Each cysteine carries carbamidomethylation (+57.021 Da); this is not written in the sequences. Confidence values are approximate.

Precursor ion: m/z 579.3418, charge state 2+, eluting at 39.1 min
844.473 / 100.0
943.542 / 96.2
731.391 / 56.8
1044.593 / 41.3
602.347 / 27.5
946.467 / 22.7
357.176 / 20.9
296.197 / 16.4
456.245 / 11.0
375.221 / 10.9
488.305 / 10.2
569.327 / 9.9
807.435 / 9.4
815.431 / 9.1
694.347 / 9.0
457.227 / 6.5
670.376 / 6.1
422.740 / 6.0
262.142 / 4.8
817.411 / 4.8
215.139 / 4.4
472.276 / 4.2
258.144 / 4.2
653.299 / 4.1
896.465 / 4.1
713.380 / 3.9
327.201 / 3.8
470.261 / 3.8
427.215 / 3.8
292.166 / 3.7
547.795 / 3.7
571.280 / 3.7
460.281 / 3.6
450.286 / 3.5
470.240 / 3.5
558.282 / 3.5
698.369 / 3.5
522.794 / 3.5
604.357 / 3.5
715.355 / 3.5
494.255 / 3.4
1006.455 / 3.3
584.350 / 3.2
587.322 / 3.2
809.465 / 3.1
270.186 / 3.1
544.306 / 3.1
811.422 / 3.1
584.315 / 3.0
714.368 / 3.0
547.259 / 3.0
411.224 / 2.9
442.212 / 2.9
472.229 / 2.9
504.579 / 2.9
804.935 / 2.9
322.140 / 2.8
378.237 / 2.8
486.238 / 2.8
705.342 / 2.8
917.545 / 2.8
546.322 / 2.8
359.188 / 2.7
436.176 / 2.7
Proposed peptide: ITVIENILDK (prob. 99%)
Modified residues: none
Formula: C52H92N12O17
Calculated mass: 1156.6703 Da
Observed mass: 1156.669 Da
Order taken from the database: D9-K10
Fragment matches:
b2 215.139
y2 262.142
b3-18 296.197
internal IEN 357.176
y3 375.221
y7(2+) 422.740
internal VIEN 456.245
internal IENI 470.261
y8(2+) 472.276
y4 488.305
y9(2+) 522.794
y5 602.347
b6 670.376
y6-18 713.380
y6-17 714.368
y6 731.391
y7 844.473
y8 943.542
y9 1044.593

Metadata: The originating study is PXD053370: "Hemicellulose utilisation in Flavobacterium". The biological source of the sample is Flavobacterium sp. F52. Enzyme used for proteolysis: trypsin. Measured on Orbitrap Fusion.